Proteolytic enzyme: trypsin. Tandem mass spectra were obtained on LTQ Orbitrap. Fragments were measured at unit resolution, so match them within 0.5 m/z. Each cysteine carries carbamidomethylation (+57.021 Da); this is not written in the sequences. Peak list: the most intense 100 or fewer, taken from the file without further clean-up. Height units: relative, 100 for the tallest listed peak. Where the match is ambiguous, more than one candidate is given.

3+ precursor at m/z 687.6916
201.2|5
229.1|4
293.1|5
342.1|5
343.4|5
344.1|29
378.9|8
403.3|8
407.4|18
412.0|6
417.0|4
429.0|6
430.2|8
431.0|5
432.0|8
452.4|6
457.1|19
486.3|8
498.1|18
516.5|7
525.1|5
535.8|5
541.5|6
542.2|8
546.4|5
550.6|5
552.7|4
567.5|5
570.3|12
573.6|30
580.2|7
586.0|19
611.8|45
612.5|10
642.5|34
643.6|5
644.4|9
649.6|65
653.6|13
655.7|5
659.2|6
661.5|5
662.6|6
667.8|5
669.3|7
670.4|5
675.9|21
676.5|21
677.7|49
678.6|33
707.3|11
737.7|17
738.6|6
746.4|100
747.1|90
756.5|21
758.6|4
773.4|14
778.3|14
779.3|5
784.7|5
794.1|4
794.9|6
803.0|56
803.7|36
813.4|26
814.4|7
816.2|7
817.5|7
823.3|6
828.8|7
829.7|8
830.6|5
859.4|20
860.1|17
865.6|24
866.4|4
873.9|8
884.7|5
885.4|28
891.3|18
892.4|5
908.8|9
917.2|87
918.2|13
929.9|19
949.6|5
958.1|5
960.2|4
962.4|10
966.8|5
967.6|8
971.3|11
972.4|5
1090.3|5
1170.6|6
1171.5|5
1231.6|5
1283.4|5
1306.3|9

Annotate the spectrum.
* 746.4 = y14²⁺
* 917.2 = y17²⁺
* 649.6 = y18³⁺
* 803.0 = y15²⁺
* 677.7 = y13²⁺
* 611.8 = y17³⁺
* 642.5 = y12²⁺
* 573.6 = y16³⁺
* 344.1 = b3
* 813.4 = y7
* 865.6 = b16²⁺
* 676.5 = y6
* 859.4 = y16²⁺
* 457.1 = b4
* 929.9 = b17²⁺
* 586.0 = y11²⁺
* 498.1 = y14³⁺ or y5-H2O
* 407.4 = y7²⁺
* 891.3 = b8
* 773.4 = b14²⁺
* 778.3 = b7
* 570.3 = b5
* 707.3 = b6
* 971.3 = y9
* 962.4 = b9
* 486.3 = y9²⁺
* 829.7 = b15²⁺
* 403.3 = y4
* 814.4 = y7+i
* 1170.6 = y11
* 659.2 = y6-NH3
* 958.1 = b18²⁺
* 779.3 = b7+i
* 1171.5 = y11+i
* 892.4 = b8+i
* 972.4 = y9+i
* 229.1 = b2

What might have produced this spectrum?
DLDLLHAIAQSAHCIAQGK
Conf.: near certain, 99%

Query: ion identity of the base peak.
The peak at m/z 746.4 is y14²⁺: the last 14 residues (HAIAQSAHCIAQGK), charge 2+.

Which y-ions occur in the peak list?
y4, y6, y7, y9, y11, y12, y13, y14, y15, y16, y17 and y18.

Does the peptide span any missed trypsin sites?
Count: 0.